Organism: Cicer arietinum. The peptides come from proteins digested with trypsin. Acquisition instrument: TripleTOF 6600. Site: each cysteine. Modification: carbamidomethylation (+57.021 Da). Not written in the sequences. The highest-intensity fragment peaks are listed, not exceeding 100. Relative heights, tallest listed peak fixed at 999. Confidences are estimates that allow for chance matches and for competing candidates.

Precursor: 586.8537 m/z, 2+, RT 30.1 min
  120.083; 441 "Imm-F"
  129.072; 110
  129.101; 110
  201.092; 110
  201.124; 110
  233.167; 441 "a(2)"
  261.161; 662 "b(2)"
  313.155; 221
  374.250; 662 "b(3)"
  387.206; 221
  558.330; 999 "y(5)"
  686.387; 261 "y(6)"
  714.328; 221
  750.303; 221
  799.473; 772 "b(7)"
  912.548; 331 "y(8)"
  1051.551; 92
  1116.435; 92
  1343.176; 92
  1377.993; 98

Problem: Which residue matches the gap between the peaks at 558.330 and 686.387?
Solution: Measured gap 128.057 versus residue mass 128.059: a match to glutamine (Q).

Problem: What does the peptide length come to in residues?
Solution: Number of residues: 10.

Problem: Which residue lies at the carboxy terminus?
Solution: The residue is lysine (K).

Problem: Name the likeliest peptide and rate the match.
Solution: FLLIQPSQVK (prob. 99%)